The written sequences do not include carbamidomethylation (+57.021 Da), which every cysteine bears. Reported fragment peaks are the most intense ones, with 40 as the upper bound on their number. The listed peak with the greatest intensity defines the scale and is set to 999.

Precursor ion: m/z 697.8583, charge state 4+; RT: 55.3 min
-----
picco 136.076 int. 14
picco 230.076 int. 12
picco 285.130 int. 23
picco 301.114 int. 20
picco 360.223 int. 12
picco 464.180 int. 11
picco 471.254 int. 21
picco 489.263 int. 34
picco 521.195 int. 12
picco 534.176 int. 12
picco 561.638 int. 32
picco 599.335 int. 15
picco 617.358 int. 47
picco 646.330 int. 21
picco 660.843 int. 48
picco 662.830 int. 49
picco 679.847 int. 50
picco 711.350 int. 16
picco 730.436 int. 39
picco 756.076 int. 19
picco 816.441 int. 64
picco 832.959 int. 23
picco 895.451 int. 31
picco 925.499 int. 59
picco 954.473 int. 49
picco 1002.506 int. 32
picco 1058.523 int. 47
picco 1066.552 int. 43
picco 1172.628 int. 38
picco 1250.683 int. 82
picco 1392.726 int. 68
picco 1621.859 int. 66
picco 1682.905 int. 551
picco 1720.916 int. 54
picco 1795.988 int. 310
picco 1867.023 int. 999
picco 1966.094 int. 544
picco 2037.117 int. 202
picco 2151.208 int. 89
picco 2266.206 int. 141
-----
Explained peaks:
1867.023 → y17
1682.905 → y15
1966.094 → y18
1795.988 → y16
2037.117 → y19
2266.206 → y21
2151.208 → y20
925.499 → y17-NH3(2+)
617.358 → y5
730.436 → y6
489.263 → y4
561.638 → y15(3+)
832.959 → y15-H2O(2+)
471.254 → y4-H2O
301.114 → int(DNA)
756.076 → y21(3+)
599.335 → y16(3+)
136.076 → Imm-Y
360.223 → y3
230.076 → int(DN)
464.180 → int(YDNA)
Peptide: GGSTGYDNAVALPARADAEELLKENVK
ID confidence: 0.90
Runners-up: none close
Chemical formula: C119H194N34O43
Calculated monoisotopic mass: 2787.4039 Da
Mass error: +0.1 ppm
Bonds covered: 11 of 26
Residues the ladder does not order: G1-Y6, P13-L21, N25-K27

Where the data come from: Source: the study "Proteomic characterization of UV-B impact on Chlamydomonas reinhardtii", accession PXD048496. The analysed material came from Chlamydomonas reinhardtii. Cells disrupted with glass beads; membrane-enriched pellet solubilized in SDS/Laemmli, stacked in NuPAGE gel, in-gel trypsin digestion; nanoLC-MS/MS on a C18 column with 120-min gradient, Q Exactive HF, label-free. Conditions of this sample: material: cells, membrane-enriched pellet; treatment: UV-B; time: 16 h; medium: High Salt Medium. Digested with trypsin. The data come from Q Exactive HF.